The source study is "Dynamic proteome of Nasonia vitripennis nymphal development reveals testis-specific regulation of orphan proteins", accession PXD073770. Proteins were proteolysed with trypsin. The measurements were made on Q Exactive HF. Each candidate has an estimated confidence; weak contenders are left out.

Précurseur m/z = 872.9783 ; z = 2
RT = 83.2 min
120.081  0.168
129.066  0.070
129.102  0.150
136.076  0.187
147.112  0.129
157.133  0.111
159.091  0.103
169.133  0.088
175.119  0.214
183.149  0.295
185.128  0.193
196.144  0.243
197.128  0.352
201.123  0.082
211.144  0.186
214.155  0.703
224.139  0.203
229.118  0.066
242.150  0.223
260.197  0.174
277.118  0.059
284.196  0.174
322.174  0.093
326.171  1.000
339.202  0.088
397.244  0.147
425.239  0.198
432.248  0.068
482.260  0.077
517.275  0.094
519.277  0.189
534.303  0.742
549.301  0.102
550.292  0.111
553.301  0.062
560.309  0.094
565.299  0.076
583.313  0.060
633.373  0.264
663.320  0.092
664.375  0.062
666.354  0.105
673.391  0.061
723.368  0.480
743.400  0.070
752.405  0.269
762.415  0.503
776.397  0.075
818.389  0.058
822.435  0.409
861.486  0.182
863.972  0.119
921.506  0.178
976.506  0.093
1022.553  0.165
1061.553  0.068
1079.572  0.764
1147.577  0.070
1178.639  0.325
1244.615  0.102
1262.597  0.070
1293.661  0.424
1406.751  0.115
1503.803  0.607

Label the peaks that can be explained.
Imm-F (120.081), y1-H2O (129.102), y1 (147.112), int(LP-CO) (183.149), int(TV) (201.123), int(LP) (211.144), a2 (214.155), b2-H2O (224.139), int(LD) (229.118), b2 (242.150), y2 (260.197), b3-NH3 (322.174), int(PLD) (326.171), b3 (339.202), int(PLDV) (425.239), y4 (432.248), int(PLDVG) (482.260), y5 (519.277), b5-H2O (549.301), b5-NH3 (550.292), y7 (723.368), y15-H2O²⁺ (743.400), y15²⁺ (752.405), y8 (822.435), p-H2O²⁺ (863.972), y9 (921.506), y10 (1022.553), y11-H2O (1061.553), y11 (1079.572), y12 (1178.639), y13 (1293.661), y14 (1406.751), y15 (1503.803)

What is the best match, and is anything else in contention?
QLPLDVGTVVGFSGDLK
Certainty: very strong

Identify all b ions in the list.
b2 and b3.